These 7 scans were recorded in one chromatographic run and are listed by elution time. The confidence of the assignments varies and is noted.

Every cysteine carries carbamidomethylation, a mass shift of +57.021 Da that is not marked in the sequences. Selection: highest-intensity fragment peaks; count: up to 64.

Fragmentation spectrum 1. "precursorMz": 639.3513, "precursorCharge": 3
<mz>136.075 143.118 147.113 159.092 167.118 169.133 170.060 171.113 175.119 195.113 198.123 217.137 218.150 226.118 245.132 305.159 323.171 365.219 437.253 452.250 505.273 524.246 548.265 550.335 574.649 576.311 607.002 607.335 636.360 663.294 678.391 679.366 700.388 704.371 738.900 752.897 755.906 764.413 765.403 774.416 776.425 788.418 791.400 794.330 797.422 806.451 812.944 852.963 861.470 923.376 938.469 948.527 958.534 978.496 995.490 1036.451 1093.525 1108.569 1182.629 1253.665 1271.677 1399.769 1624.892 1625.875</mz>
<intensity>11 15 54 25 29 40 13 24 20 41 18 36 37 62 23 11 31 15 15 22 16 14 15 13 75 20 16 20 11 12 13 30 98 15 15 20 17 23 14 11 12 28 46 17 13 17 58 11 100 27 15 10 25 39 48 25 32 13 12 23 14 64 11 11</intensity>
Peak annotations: 147.113 [y1], 167.118 [a2], 195.113 [b2], 218.150 [y2], 323.171 [internal-PPQ], 365.219 [y3], 452.250 [y4], 574.649 [y16^3], 607.002 [y17^3], 607.335 [y17^3 M+1], 700.388 [y13^2], 755.906 [y14-NH3^2], 764.413 [y14^2], 776.425 [b15^2], 812.944 [y15^2], 852.963 [y16-NH3^2], 958.534 [y9], 1399.769 [y13], 1624.892 [y15]
Call: PPPPQPSTRPPQALSFAK
Match probability: 0.99
Error: +0.3 ppm; Cleavages seen: 10 of 17; Protein's organism: Ovis aries

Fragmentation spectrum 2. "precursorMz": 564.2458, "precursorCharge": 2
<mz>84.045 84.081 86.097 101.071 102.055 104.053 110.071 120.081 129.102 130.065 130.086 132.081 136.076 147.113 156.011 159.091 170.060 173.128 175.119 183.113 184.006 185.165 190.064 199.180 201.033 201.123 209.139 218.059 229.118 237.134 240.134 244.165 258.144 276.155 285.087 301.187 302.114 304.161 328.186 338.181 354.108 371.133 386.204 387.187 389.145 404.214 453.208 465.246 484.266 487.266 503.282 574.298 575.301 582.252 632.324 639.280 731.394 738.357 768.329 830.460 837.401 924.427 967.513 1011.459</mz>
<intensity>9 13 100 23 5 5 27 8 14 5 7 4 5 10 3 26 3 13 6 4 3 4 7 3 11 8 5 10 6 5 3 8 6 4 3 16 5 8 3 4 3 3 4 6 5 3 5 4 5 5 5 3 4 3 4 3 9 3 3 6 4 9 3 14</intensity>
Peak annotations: 84.045 [E-H2O immonium], 86.097 [L/I immonium], 102.055 [E immonium], 104.053 [M immonium], 136.076 [Y immonium], 159.091 [W immonium], 175.119 [y1], 201.123 [a2], 229.118 [b2], 304.161 [y2], 582.252 [y4], 768.329 [y5]
Call: IDMWYDER
Match probability: 0.70

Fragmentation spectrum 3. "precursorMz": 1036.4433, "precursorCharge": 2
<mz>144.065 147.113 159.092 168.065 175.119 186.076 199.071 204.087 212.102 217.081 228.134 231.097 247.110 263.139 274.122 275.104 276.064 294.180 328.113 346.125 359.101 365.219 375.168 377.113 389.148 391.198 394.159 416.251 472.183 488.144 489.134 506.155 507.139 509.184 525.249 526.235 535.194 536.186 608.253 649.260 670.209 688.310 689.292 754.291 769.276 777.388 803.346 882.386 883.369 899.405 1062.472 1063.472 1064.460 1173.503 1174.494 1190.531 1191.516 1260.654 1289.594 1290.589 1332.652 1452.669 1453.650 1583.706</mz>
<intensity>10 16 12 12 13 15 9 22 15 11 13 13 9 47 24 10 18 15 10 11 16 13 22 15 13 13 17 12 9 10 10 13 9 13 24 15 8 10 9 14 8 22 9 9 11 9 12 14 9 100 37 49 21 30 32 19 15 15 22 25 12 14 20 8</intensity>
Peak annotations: 147.113 [y1], 274.122 [b2], 294.180 [y2], 328.113 [internal-DTE-H2O], 346.125 [internal-DTE], 359.101 [internal-CDT-H2O], 365.219 [y3], 375.168 [internal-YPN], 377.113 [internal-CDT], 389.148 [b3], 394.159 [internal-TEY], 472.183 [b4-H2O], 506.155 [internal-CDTE], 509.184 [internal-DTEY], 525.249 [y4], 535.194 [internal-PNYC], 688.310 [y5], 882.386 [y7-NH3], 899.405 [y7], 1062.472 [y8], 1063.472 [y8 M+1], 1174.494 [y9-NH3], 1191.516 [y9], 1290.589 [y10], 1453.650 [y11]
Call: ICDTEYVQ[Deamidated]YPNYCAFK
Match probability: 0.80
Alternatives: ICDTEYVQYPN[Deamidated]YCAFK [0.05]
These differ only in where the modification sits.

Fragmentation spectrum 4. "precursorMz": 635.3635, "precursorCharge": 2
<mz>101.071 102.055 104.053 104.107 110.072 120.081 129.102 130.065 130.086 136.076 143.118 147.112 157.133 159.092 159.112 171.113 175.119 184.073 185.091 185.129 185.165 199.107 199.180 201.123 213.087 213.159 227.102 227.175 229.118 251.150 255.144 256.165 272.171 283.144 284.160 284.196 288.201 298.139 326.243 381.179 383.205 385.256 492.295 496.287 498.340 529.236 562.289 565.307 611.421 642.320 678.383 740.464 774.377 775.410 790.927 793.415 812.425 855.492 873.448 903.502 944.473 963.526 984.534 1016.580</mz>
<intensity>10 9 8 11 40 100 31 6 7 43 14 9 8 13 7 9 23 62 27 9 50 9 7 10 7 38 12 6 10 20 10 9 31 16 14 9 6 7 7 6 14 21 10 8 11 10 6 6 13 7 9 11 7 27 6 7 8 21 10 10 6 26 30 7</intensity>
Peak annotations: 110.072 [H immonium], 136.076 [Y immonium], 185.165 [a2], 213.159 [b2], 229.118 [y2-NH3], 284.196 [internal-VLA], 326.243 [b3], 383.205 [y3], 496.287 [y4], 529.236 [internal-YDLH], 774.377 [y6], 873.448 [y7]
Call: IVLAVYDLHLN
Match probability: 0.85
Error: -0.3 ppm; Cleavages seen: 6 of 10; Protein's organism: Ovis aries

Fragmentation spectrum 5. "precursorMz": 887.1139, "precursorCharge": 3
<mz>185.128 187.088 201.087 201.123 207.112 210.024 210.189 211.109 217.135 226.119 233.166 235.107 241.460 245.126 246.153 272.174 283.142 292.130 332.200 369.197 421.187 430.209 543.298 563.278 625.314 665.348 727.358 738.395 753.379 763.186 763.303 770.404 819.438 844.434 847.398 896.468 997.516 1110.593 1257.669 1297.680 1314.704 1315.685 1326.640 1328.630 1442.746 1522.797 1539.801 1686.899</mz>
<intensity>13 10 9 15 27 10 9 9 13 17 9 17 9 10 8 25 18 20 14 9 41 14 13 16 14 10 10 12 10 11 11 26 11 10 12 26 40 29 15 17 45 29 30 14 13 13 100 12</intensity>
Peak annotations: 201.123 [internal-IS], 207.112 [a2], 217.135 [internal-FP-CO], 226.119 [internal-PQ], 235.107 [b2], 245.126 [internal-FP], 246.153 [y2], 283.142 [internal-PQG], 292.130 [internal-SGF], 421.187 [b3], 430.209 [internal-FPQG], 625.314 [y5], 738.395 [y6], 770.404 [y14^2], 896.468 [y8], 997.516 [y9], 1110.593 [y10], 1257.669 [y11], 1326.640 [b11-H2O], 1442.746 [y13], 1539.801 [y14]
Call: SFWISGFFFPQGFLTGTLQNHAR picked at isotope +1
Match probability: 0.99
Cleavages seen: 11 of 22

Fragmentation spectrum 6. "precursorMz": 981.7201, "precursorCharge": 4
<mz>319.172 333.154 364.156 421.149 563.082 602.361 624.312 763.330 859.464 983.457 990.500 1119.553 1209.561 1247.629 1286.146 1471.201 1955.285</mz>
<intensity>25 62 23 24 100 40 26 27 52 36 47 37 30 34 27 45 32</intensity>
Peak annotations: 319.172 [y3], 333.154 [b3], 602.361 [y6], 624.312 [y11^2], 859.464 [y8], 983.457 [b8], 990.500 [y9], 1119.553 [y10], 1247.629 [y11]
Call: NFAEFNFINEQNSELEHLQEEIKEMQEALVSGR picked at isotope +1
Match probability: 0.85
Cleavages seen: 8 of 32

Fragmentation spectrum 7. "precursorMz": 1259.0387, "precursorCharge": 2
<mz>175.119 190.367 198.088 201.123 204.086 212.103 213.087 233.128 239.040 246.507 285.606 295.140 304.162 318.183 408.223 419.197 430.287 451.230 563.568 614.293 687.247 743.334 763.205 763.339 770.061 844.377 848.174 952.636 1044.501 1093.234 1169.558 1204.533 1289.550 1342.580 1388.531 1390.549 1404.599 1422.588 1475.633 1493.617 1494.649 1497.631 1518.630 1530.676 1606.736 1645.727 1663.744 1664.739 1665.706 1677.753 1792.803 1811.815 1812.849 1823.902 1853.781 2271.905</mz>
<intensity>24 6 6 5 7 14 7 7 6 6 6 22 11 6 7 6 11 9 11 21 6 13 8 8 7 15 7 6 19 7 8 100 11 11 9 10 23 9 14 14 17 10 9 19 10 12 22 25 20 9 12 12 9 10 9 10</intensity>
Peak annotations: 175.119 [y1], 201.123 [internal-SL], 304.162 [y2], 318.183 [internal-FGL], 451.230 [y3], 614.293 [y4], 743.334 [y5], 844.377 [y6], 1044.501 [y8], 1204.533 [y9], 1404.599 [y10-H2O], 1422.588 [y10], 1475.633 [y11-H2O], 1606.736 [y12], 1645.727 [y13-H2O], 1663.744 [y13], 1664.739 [y13 M+1], 1792.803 [y14-H2O]
Call: CTTEGSAFGLAW[Dioxidation]CSLTEYFER
Match probability: 0.90
Error: +0.2 ppm; Cleavages seen: 11 of 20

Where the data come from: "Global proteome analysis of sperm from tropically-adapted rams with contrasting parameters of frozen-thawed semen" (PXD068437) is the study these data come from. Sample: Ovis aries. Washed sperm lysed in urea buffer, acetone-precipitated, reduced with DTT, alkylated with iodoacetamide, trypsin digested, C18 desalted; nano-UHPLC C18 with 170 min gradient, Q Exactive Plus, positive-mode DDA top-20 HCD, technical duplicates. Experimental condition: strain: hair sheep. The protease used was trypsin. Acquired on Q Exactive Plus.